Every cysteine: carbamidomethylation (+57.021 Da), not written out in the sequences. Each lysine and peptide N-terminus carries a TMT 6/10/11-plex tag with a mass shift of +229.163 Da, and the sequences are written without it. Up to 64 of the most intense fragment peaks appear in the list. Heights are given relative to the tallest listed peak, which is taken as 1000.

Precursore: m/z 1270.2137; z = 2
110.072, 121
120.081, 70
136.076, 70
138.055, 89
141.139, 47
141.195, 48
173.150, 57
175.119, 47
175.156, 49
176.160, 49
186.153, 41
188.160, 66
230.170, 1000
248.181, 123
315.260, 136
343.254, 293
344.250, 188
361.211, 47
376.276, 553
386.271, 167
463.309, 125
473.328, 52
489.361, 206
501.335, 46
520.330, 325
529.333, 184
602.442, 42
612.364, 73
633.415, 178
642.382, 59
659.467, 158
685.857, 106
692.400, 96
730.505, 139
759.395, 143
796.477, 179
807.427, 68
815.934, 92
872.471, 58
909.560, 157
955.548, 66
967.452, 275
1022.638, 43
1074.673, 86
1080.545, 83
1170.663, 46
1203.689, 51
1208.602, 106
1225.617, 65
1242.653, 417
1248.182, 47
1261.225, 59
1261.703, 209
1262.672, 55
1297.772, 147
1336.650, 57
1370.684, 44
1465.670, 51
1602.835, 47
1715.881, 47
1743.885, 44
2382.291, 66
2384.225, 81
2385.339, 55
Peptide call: RPELTETADQFILYLGSK
Match probability: 99%
Alternative assignments: none close
Modified residues: only the fixed ones; Theoretical neutral mass: 2538.4099 Da; Precursor mass error: +1.1 ppm; Share of listed intensity explained: 55%; Cleavages seen: 12 of 17; Source protein: Laminin subunit alpha-4 (LAMA4, Q16363); Taxon: Homo sapiens; Order taken from the database: P2-E3, L4-E6, T7-D9
Annotated peaks: {"120.081": "imm F", "136.076": "imm Y", "230.170": "cleaved tag", "376.276": "y1", "386.271": "b1", "463.309": "y2", "520.330": "y3", "612.364": "b3", "633.415": "y4", "685.857": "b10++", "759.395": "b11++", "796.477": "y5", "807.427": "b12-NH3++", "815.934": "b12++", "872.471": "b13++", "909.560": "y6", "955.548": "b6", "1022.638": "y7", "1225.617": "b9-NH3", "1242.653": "b9", "1261.225": "p-H2O++", "1261.703": "p-NH3++", "1297.772": "y9"}

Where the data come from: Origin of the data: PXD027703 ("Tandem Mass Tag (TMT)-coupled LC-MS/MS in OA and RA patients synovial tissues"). The sample material stems from Homo sapiens. Recorded for this sample: run type: fraction series; material: synovial tissue; mixed groups: rheumatoid arthritis pools and osteoarthritis pools; extract: high pH reversed-phase peptide fraction. Digestion enzyme: trypsin. Note that the data were acquired on Q Exactive with HCD fragmentation.